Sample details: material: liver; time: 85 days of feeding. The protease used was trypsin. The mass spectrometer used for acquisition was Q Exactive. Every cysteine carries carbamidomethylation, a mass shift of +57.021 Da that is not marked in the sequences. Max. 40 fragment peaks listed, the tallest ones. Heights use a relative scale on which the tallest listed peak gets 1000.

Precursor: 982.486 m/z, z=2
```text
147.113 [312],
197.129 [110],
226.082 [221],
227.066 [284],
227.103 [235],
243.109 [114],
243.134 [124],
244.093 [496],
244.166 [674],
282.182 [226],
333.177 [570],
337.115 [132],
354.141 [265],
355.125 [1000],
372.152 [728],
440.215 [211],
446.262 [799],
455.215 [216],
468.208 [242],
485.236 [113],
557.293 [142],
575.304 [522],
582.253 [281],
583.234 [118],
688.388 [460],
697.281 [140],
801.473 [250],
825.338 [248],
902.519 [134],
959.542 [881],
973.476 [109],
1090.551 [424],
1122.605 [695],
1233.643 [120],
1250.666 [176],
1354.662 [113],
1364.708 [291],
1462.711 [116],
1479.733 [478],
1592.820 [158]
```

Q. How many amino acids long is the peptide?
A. 17 residues in total.

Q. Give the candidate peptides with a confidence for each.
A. QDQIDNQYGTLLELGEK
Match confidence: confident, 99%

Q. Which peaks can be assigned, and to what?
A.
y1	147.113
y3	333.177
y4	446.262
y5	575.304
y6	688.388
y7	801.473
y8	902.519
y9	959.542
y10	1122.605
y11	1250.666
y12	1364.708
y13	1479.733
y14	1592.820
b2	244.093
b3	372.152
b4	485.236
y5-H2O	557.293
y11-NH3	1233.643
y13-NH3	1462.711
b2-H2O	226.082
b2-NH3	227.066
b3-H2O	354.141
b3-NH3	355.125
b4-NH3	468.208
b5-H2O	582.253
b5-NH3	583.234
b6-NH3	697.281
b7-NH3	825.338
precursor-H2O(2+)	973.476
internal NQ	243.109
internal LE	243.134

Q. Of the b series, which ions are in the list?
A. b2, b3 and b4.

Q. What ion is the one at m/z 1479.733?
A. For m/z 1479.733, the assignment is y13: the last 13 residues (DNQYGTLLELGEK), charge 1+.